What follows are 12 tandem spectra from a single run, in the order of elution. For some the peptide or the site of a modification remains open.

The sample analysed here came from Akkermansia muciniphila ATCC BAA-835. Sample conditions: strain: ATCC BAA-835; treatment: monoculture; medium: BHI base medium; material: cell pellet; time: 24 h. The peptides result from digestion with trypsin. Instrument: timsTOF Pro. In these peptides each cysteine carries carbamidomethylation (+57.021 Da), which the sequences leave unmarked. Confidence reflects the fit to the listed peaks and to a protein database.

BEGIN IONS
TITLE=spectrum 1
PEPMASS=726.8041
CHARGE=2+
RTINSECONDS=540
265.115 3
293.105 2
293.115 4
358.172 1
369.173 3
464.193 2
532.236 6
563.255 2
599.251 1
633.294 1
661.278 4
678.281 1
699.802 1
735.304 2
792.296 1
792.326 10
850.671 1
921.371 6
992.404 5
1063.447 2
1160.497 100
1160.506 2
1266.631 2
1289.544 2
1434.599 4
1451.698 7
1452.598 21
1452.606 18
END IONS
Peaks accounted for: y3 = 464.193, y4 = 563.255, y5 = 678.281, y6 = 735.304, y7 = 792.326, y8 = 921.371, y9 = 992.404, y10 = 1063.447, y11 = 1160.497, y12 = 1289.544, b2 = 293.115, b5 = 532.236, b6 = 661.278, a2 = 265.115, precursor = 1452.598, int EPAA = 369.173
Match: YEPAAEGGDVCER
Confidence: 99%
Intensity explained: 80%; Protein match: Isoleucine--tRNA ligase (ileS, B2UM84)

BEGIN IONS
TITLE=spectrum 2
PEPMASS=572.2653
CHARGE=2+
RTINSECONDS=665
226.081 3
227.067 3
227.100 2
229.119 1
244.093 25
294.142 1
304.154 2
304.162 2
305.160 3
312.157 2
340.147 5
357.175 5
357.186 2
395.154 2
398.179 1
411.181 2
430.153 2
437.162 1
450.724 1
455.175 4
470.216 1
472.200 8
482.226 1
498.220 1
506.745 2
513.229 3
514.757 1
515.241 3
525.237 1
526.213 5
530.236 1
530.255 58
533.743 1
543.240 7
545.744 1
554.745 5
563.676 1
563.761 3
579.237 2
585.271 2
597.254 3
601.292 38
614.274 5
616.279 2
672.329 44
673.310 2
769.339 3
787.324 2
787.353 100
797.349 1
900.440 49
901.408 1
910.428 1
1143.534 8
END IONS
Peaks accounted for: y5 = 601.292, y6 = 672.329, y7 = 787.353, b4 = 357.175, b5 = 472.200, b6 = 543.240, b8 = 769.339, b6-H2O = 525.237, a6 = 515.241, precursor-NH3++ = 563.761, precursor = 1143.534, int PE = 227.100
Match: EGVADAPEMPK
Confidence: 75%
Could also be: other 25%

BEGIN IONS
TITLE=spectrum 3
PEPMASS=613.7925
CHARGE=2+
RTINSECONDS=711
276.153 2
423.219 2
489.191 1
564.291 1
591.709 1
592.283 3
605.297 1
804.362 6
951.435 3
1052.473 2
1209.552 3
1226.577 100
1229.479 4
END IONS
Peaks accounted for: y2 = 276.153, y3 = 423.219, b6 = 592.283, b8 = 804.362, b9 = 951.435, y10-H2O = 1052.473, a6 = 564.291, precursor = 1226.577
Match: RGGSFSPDFEK
Confidence: 90%
Intensity explained: 91%; Protein match: Uncharacterized protein (Amuc_2112, B2UPP3)

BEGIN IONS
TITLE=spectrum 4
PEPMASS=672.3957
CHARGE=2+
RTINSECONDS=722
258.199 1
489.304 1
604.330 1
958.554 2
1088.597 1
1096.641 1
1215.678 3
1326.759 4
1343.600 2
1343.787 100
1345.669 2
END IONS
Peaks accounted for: y4 = 489.304, y5 = 604.330, y8 = 958.554, y10 = 1215.678, b9 = 1096.641, precursor = 1343.787
Match: KKEQLIDQLTK
Confidence: 90%
Intensity explained: 91%; Protein match: DNA-directed RNA polymerase subunit beta (rpoB, B2UQY2)

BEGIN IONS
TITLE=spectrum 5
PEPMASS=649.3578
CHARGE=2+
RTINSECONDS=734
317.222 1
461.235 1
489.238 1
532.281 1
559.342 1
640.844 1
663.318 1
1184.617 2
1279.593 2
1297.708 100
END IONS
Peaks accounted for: y3 = 317.222, y5 = 559.342, y10 = 1184.617, precursor-NH3++ = 640.844, precursor = 1297.708
Match: LPNREELEGIK
Confidence: 90%
Intensity explained: 94%; Protein match: Citrate synthase (Amuc_1572, B2ULK6)

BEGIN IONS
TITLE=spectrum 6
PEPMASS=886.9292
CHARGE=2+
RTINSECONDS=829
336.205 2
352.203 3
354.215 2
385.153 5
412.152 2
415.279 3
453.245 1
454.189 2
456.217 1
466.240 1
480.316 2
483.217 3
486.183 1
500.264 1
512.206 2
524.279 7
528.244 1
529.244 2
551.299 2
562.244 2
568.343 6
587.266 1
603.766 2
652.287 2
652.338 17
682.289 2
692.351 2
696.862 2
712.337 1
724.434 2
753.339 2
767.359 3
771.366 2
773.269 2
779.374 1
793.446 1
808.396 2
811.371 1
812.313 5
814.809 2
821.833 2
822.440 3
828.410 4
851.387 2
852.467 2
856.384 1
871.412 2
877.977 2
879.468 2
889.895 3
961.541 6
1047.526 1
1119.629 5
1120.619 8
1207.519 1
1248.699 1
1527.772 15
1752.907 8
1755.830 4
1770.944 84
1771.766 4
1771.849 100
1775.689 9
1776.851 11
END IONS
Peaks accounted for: y5 = 568.343, y7 = 793.446, y9 = 961.541, y13 = 1527.772, b6 = 812.313
Match: MNHQWDPAPQPLNPK
Confidence: 90%
Intensity explained: 9%; Protein match: Phosphate transporter (Amuc_1634, B2UM10)

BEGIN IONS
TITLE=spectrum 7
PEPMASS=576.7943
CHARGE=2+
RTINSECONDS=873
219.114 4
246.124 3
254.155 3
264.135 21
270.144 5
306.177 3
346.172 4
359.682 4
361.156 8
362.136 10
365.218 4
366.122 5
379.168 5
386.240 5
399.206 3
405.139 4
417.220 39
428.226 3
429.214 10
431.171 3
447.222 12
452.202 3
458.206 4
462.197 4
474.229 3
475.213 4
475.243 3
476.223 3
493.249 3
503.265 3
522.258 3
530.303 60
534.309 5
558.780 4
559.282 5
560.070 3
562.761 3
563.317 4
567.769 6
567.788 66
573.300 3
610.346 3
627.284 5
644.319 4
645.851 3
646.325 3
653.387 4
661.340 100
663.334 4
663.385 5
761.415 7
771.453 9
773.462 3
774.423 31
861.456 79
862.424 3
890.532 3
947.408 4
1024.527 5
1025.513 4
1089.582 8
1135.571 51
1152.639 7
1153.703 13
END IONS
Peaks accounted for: y3 = 417.220, y4 = 530.303, y5 = 661.340, y6 = 774.423, y7 = 861.456, y8 = 1024.527, b3 = 379.168, y3-H2O = 399.206, y5-NH3 = 644.319, b3-H2O = 361.156, b3-NH3 = 362.136, b4-H2O = 474.229, b4-NH3 = 475.213, a2 = 264.135, precursor-H2O++ = 567.788
Match: QYSIMLQNR
Confidence: 99%
Intensity explained: 62%; Protein match: Amino acid-binding ACT (Amuc_0873, B2UQH1)

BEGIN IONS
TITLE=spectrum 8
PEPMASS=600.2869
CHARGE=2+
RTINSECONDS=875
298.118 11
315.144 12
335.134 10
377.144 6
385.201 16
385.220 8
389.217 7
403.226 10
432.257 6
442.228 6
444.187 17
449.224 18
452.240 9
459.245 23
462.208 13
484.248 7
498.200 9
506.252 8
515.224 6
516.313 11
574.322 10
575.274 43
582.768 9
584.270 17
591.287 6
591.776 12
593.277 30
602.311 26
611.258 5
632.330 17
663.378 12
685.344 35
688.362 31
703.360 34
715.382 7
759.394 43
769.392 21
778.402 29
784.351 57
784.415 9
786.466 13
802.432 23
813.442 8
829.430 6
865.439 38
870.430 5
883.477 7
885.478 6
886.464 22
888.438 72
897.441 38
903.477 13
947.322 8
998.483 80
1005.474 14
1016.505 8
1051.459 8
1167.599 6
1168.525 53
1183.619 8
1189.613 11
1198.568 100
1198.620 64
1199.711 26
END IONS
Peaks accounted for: y3 = 403.226, y4 = 516.313, y5 = 663.378, y6 = 778.402, y7 = 865.439, b3 = 335.134, y3-H2O = 385.220, precursor-H2O++ = 591.287, precursor-NH3++ = 591.776
Match: GNYSDFLQQK
Confidence: 90%
Intensity explained: 10%; Protein match: ABC transporter related (Amuc_0996, B2UQT9)

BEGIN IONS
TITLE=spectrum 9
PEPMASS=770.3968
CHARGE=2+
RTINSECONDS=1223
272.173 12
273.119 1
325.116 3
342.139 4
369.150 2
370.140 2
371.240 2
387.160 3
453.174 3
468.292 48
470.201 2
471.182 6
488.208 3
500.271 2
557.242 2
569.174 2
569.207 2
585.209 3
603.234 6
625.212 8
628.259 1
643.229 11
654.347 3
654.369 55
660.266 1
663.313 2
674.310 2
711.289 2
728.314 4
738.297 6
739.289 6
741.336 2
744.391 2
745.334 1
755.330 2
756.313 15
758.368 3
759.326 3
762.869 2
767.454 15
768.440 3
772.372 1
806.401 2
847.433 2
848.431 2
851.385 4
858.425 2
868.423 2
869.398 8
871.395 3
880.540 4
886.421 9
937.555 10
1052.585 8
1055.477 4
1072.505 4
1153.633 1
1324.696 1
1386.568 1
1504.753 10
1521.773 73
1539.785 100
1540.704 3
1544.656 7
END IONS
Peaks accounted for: y2 = 272.173, y3 = 371.240, y4 = 468.292, y5 = 654.369, y6 = 767.454, y7 = 880.540, y8 = 937.555, y9 = 1052.585, y10 = 1153.633, y12 = 1324.696, b3 = 273.119, b4 = 387.160, b5 = 488.208, b6 = 603.234, b9 = 886.421, b10 = 1072.505, y12-NH3++ = 654.347, b4-H2O = 369.150, b4-NH3 = 370.140, b5-H2O = 470.201, b5-NH3 = 471.182, b7-NH3 = 643.229, b8-H2O = 755.330, b8-NH3 = 756.313, b9-H2O = 868.423, b9-NH3 = 869.398, b10-NH3 = 1055.477, a9 = 858.425, precursor = 1539.785
Match: QSGNTDGLIWPVPR
Confidence: 99%
Intensity explained: 66%; Protein match: 5-oxopent-3-ene-1,2,5-tricarboxylate decarboxylase (Amuc_0064, B2ULC0)

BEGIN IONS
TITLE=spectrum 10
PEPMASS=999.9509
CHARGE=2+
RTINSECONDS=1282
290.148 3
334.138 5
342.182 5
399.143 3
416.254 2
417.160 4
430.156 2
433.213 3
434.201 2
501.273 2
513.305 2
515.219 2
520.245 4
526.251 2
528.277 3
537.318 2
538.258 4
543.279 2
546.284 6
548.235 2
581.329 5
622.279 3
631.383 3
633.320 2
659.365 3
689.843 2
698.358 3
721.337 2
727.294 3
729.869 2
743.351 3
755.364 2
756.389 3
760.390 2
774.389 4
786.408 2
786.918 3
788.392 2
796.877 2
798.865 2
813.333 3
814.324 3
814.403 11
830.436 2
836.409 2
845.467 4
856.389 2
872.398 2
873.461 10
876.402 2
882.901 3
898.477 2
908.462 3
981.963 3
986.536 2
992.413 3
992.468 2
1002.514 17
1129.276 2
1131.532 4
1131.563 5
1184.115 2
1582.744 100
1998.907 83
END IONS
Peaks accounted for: y4 = 538.258, y6 = 814.403, y13++ = 743.351, y14 = 1582.744, y15++ = 856.389, b4 = 417.160, b8 = 813.333, y4-H2O = 520.245, y16-H2O++ = 882.901, b4-H2O = 399.143, precursor = 1998.907
Match: ESAEPPDSGPAFYIDTFR
Confidence: 90%
Intensity explained: 57%; Protein match: Chorismate binding-like protein (Amuc_1871, B2UN74)

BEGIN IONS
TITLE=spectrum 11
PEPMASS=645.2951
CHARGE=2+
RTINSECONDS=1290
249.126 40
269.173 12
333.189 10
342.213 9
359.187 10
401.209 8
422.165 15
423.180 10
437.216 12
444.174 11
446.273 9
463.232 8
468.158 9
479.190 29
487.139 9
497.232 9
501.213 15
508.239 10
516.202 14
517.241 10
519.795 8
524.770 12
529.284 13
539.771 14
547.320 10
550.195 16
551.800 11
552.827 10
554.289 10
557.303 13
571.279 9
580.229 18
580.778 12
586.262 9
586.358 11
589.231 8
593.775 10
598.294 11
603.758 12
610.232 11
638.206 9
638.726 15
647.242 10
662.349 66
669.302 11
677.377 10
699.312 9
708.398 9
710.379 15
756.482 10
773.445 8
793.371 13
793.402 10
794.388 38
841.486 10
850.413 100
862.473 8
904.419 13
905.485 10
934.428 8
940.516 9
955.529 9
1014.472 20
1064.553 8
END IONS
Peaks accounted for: y2 = 333.189, y3 = 446.273, y4 = 547.320, y5 = 662.349, y6 = 793.402, y7 = 850.413, y9++ = 580.778, b3-H2O = 422.165, b4-H2O = 479.190, b5-H2O = 610.232, a2 = 249.126
Match: EFYGMDTLWK
Confidence: 99%
Intensity explained: 34%; Protein match: Ribosomal silencing factor RsfS (rsfS, B2UMY0)

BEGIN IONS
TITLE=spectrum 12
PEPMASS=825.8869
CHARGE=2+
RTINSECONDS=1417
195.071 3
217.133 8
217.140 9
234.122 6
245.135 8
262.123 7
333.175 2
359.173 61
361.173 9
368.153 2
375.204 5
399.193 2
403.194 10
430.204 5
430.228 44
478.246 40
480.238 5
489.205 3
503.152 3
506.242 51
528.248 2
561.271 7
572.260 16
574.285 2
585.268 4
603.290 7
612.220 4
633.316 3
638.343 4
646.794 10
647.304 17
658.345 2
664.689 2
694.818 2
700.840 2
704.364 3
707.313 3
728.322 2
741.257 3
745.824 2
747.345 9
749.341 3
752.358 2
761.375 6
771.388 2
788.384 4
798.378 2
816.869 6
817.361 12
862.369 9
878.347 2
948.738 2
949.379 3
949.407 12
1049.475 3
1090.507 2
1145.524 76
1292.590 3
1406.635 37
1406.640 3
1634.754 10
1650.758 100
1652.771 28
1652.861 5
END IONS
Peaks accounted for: y3 = 333.175, y4 = 430.228, y5 = 561.271, y6 = 747.345, y7 = 862.369, y8 = 949.407, y10 = 1145.524, y11 = 1292.590, y11++ = 646.794, y12 = 1406.640, b2 = 245.135, b3 = 359.173, b4 = 506.242, b5 = 603.290, b9 = 1090.507, y12-H2O++ = 694.818, b7-H2O = 771.388, a2 = 217.140, a4 = 478.246, precursor-H2O++ = 816.869, precursor-NH3++ = 817.361, precursor = 1650.758, int INF = 375.204, int PVSDW = 585.268
Match: MINFPVSDWMPDAK
Confidence: 99%
Intensity explained: 67%; Protein match: succinate dehydrogenase (Amuc_0985, B2UQS9)